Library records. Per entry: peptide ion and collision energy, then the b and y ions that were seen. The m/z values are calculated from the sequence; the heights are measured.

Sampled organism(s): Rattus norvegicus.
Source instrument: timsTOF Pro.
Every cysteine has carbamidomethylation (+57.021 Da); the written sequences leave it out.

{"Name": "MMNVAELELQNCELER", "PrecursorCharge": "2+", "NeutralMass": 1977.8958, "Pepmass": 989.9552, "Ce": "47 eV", "ms2": {"263.088": [0.44, "b2+"], "377.131": [0.68, "b3+"], "417.246": [0.34, "y3+"], "476.200": [0.52, "b4+"], "546.288": [0.44, "y4+"], "547.237": [0.81, "b5+"], "676.279": [0.08, "b6+"], "706.319": [0.41, "y5+"], "789.363": [1.00, "b7+"], "820.362": [0.65, "y6+"], "918.406": [0.44, "b8+"], "948.420": [0.26, "y7+"], "1061.504": [0.41, "y8+"], "1190.547": [0.34, "y9+"], "1303.631": [0.35, "y10+"], "1432.674": [0.30, "y11+"]}}

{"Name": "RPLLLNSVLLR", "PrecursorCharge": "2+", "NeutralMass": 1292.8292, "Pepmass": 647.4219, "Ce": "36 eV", "ms2": {"587.388": [0.92, "y5+"], "593.413": [1.00, "b5+"], "794.488": [0.46, "b7+"], "814.515": [0.82, "y7+"], "893.557": [0.88, "b8+"], "1119.725": [0.82, "b10+"], "1137.735": [0.88, "y10+"]}}

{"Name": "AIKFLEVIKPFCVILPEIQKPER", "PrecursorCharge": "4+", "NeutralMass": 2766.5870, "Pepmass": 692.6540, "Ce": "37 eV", "ms2": {"385.730": [0.30, "y6++"], "401.214": [0.28, "y3+"], "460.292": [0.49, "b4+"], "498.777": [0.43, "y8++"], "529.309": [0.40, "y4+"], "555.319": [0.28, "y9++"], "573.376": [0.34, "b5+"], "657.368": [0.38, "y5+"], "661.396": [0.27, "y11++"], "702.419": [0.33, "b6+"], "770.452": [0.26, "y6+"], "773.447": [0.54, "b13++"], "801.487": [0.24, "b7+"], "863.471": [0.24, "y14++"], "886.531": [0.47, "b15++"], "899.495": [0.33, "y7+"], "914.571": [0.12, "b8+"], "927.519": [0.36, "y15++"], "996.547": [1.00, "y8+"], "999.578": [0.12, "b17++"], "1109.631": [0.24, "y9+"], "1222.715": [0.13, "y10+"]}}

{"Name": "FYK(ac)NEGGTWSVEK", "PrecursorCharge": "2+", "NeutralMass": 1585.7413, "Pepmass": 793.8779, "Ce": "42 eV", "ms2": {"276.155": [0.38, "y2+"], "311.139": [0.11, "b2+"], "375.224": [0.14, "y3+"], "462.256": [0.29, "y4+"], "481.245": [1.00, "b3+"], "595.287": [0.27, "b4+"], "648.335": [0.12, "y5+"], "724.330": [0.36, "b5+"], "749.383": [0.10, "y6+"], "781.352": [0.05, "b6+"], "806.404": [0.41, "y7+"], "838.373": [0.07, "b7+"], "863.426": [0.76, "y8+"], "939.421": [0.11, "b8+"], "992.468": [0.23, "y9+"], "1106.511": [0.42, "y10+"], "1125.500": [0.13, "b9+"], "1276.617": [0.28, "y11+"], "1311.600": [0.10, "b11+"], "1439.680": [0.05, "y12+"], "1440.643": [0.20, "b12+"]}}

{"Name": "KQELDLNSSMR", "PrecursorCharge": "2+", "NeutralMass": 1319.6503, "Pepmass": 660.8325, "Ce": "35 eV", "ms2": {"386.203": [0.80, "b3+"], "594.266": [1.00, "y5+"], "614.314": [0.53, "b5+"], "707.350": [0.60, "y6+"], "727.398": [0.79, "b6+"], "822.377": [0.23, "y7+"], "935.461": [0.31, "y8+"], "1064.504": [0.10, "y9+"], "1146.546": [0.29, "b10+"]}}

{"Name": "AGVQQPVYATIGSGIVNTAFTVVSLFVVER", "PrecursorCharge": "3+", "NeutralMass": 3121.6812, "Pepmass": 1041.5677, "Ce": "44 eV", "ms2": {"228.134": [1.00, "b3+"], "356.193": [0.69, "b4+"], "484.251": [0.65, "b5+"], "502.298": [0.53, "y4+"], "648.372": [0.63, "y11++"], "649.367": [0.43, "y5+"], "680.373": [0.51, "b7+"], "762.451": [0.66, "y6+"], "791.435": [0.65, "y14++"], "843.436": [0.35, "b8+"], "849.483": [0.23, "y7+"], "914.473": [0.32, "b9+"], "948.551": [0.36, "y8+"], "1128.605": [0.21, "b11+"], "1148.667": [0.36, "y10+"], "1295.736": [0.08, "y11+"], "1366.773": [0.31, "y12+"]}}